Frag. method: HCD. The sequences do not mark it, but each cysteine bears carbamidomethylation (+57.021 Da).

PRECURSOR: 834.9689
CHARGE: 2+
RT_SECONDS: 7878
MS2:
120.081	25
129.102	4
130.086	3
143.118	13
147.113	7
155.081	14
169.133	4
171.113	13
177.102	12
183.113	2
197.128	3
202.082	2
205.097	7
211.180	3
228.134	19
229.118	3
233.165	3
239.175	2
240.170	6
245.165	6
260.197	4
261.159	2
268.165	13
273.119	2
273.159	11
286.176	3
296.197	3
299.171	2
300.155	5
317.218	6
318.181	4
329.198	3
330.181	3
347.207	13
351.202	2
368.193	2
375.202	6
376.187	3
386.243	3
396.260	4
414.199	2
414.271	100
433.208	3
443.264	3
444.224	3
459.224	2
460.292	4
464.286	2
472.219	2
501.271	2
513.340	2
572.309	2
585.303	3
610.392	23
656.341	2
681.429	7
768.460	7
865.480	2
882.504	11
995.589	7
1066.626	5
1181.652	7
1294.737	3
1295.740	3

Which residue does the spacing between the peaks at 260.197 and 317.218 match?
Observed 57.021, residue mass 57.021, matched to glycine (G).

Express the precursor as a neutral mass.
1667.923 Da, from (m/z − 1.00728) × 2.

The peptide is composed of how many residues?
Its length is 17 residues.

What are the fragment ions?
ion	m/z
y4	414.271
imm F	120.081
y6	610.392
b3	228.134
PG internal	155.081
b2	171.113
a2	143.118
APV internal	268.165
a4	347.207
GF-CO internal	177.102
y9	882.504
y12	1181.652
y8	768.460
GF internal	205.097
y10	995.589
y1	147.113
y7	681.429
y3	317.218
b4	375.202
y11	1066.626
LDA internal	300.155
LGF internal	318.181
y2	260.197
y1-H2O	129.102
y4-H2O	396.260
PV-CO internal	169.133
PV internal	197.128
LD internal	229.118
y1-NH3	130.086
y13 13C	1295.740
FL-CO internal	233.165
b6-H2O	585.303
FLD internal	376.187
y13	1294.737
GFLD internal	433.208
NS internal	202.082
b7-H2O	656.341
PVPGI internal	464.286
NSA internal	273.119
PVPG internal	351.202
y9-NH3	865.480
ALN internal	299.171
FL internal	261.159
DALN internal	414.199
y5	513.340

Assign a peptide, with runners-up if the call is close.
GLGFLDALNSAPVPGIK (0.99)

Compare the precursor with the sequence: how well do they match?
Against the calculated m/z of 834.9696, the error is -0.8 ppm.

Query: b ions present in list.
b2, b3 and b4.

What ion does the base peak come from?
The ion at m/z 414.271 is y4, corresponding to the last 4 residues (PGIK), charge 1+.